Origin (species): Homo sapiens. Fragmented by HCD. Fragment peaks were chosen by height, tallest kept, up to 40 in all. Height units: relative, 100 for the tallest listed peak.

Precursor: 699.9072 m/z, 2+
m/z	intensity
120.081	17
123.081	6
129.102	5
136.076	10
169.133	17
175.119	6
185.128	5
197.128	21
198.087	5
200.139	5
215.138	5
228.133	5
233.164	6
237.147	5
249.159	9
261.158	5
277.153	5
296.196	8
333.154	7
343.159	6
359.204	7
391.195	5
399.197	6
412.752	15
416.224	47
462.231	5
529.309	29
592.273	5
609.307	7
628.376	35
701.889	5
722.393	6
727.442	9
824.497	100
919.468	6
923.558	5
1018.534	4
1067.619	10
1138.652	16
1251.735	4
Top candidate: FLAGSVPVVLGPSR, confident, 99%
PTMs: none | Formula: C65H107N17O17 | Precursor error: -2.3 ppm | Source protein: 4-galactosyl-N-acetylglucosaminide 3-alpha-L-fucosyltransferase 9 (FUT9, Q9Y231) | Taxon: Homo sapiens | Precursor neutral mass: 1397.800 Da | Residues whose order the peaks leave open: G4-S5, P12-S13
Fragment ions: {"120.081": "immonium F", "169.133": "int VP-CO", "175.119": "y1+", "185.128": "int LA", "197.128": "int VP", "233.164": "a2+", "261.158": "b2+", "296.196": "int VPV", "359.204": "y3+", "399.197": "y4-NH3+", "412.752": "y8++", "416.224": "y4+", "529.309": "y5+", "628.376": "y6+", "727.442": "y7+", "824.497": "y8+", "923.558": "y9+", "1067.619": "y11+", "1138.652": "y12+", "1251.735": "y13+"}